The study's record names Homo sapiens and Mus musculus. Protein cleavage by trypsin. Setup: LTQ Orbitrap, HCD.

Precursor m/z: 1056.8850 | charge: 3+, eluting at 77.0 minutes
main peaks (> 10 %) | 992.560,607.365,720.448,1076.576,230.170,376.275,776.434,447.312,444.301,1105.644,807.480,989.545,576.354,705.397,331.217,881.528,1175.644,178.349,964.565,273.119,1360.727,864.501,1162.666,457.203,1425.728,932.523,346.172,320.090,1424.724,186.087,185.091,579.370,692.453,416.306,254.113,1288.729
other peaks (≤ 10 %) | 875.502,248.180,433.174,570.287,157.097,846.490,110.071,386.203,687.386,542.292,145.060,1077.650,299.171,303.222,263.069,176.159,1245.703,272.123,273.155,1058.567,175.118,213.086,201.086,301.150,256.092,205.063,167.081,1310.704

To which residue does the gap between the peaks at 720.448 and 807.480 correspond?
The gap equals 87.032 and corresponds to serine (S), which has a residue mass of 87.032.

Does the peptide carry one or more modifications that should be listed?
Yes, specifically a TMT 6/10/11-plex tag on the N-terminus, oxidation on M10 and a TMT 6/10/11-plex tag on K27.

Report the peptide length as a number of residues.
27 residues.

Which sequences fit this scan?
[TMT6plex]-TIYISGQIGM[Oxidation]DPSSGQLVSGGVAEEAK[TMT6plex]
Match probability: 0.99

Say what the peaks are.
376.275 (y1), 447.312 (y2), 576.354 (y3), 705.397 (y4), 776.434 (y5), 875.502 (y6), 932.523 (y7), 989.545 (y8), 1076.576 (y9), 1175.644 (y10), 1288.729 (y11), 331.217 (b1), 444.301 (b2), 607.365 (b3), 720.448 (b4), 807.480 (b5), 864.501 (b6), 992.560 (b7), 1105.644 (b8), 1162.666 (b9), 1424.724 (b11), 687.386 (y4-18), 1058.567 (y9-18), 846.490 (b6-18), 1245.703 (b10-64), 1360.727 (b11-64), 303.222 (a1), 416.306 (a2), 579.370 (a3), 692.453 (a4), 964.565 (a7), 1077.650 (a8), 145.060 (internal-SG), 157.097 (internal-GV), 167.081 (internal-PS-18), 185.091 (internal-PS), 186.087 (internal-GQ), 201.086 (internal-AE), 205.063 (internal-GM[Oxidation]), 213.086 (internal-DP), 254.113 (internal-PSS-18), 263.069 (internal-M[Oxidation]D), 272.123 (internal-PSS), 273.119 (internal-SGQ), 299.171 (internal-GQI), 301.150 (internal-VSGG), 320.090 (internal-GM[Oxidation]D), 386.203 (internal-ISGQ), 433.174 (internal-IGM[Oxidation]D), 457.203 (internal-PSSGQ), 570.287 (internal-PSSGQL), 230.170 (intact tag), 1425.728 (b11 M+1)

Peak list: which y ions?
y1, y2, y3, y4, y5, y6, y7, y8, y9, y10 and y11.

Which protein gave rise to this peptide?
2-iminobutanoate/2-iminopropanoate deaminase (RIDA, P52758, Homo sapiens), residues 30 to 56.

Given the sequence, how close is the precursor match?
The error is -3.0 ppm, given a calculated m/z of 1056.8881.

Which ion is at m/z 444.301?
Ion: b2. m/z: 444.301. Corresponds to the first 2 residues (TI), charge 1+.